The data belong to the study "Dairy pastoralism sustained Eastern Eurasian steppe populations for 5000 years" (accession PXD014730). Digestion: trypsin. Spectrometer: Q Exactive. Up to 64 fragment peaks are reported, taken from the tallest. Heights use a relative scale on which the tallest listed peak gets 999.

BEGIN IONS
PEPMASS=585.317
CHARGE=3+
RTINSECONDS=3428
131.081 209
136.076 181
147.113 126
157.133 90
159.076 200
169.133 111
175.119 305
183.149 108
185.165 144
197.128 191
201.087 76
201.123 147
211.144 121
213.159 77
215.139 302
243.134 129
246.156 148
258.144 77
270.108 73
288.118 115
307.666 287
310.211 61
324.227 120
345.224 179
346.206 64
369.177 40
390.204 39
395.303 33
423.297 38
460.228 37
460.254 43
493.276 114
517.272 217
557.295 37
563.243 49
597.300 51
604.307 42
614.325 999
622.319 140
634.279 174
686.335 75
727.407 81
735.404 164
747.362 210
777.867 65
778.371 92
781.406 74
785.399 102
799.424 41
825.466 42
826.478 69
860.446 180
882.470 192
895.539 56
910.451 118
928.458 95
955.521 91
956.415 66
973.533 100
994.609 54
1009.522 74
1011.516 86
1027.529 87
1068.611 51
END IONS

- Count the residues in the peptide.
  Number of residues: 16.

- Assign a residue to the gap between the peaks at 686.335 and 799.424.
  Observed 113.089, residue mass 113.084, matched to leucine or isoleucine (L/I).

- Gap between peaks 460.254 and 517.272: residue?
  Taking the difference yields 57.018, in agreement with glycine (G), residue mass 57.021.

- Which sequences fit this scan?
  EIAEDKLEVIPGDVAR, 99%

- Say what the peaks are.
  m/z 175.119: y1
m/z 183.149: internal IP-CO
m/z 185.165: internal VI-CO
m/z 201.087: internal AE
m/z 211.144: internal IP
m/z 213.159: internal VI
m/z 215.139: a2
m/z 243.134: b2
m/z 246.156: y2
m/z 270.108: internal PGD
m/z 307.666: y6^2
m/z 310.211: internal VIP
m/z 345.224: y3
m/z 369.177: internal PGDV
m/z 460.254: y4
m/z 517.272: y5
m/z 597.300: y6-NH3
m/z 614.325: y6
m/z 686.335: b6
m/z 727.407: y7
m/z 781.406: b7-H2O
m/z 799.424: b7
m/z 826.478: y8
m/z 910.451: b8-H2O
m/z 928.458: b8
m/z 955.521: y9
m/z 1009.522: b9-H2O
m/z 1027.529: b9
m/z 1068.611: y10

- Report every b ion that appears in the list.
  b2, b6, b7, b8 and b9.

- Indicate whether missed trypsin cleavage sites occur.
  1 altogether: after K6.

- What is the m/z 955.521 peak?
  Peak m/z 955.521 -> y9: the last 9 residues (EVIPGDVAR), charge 1+.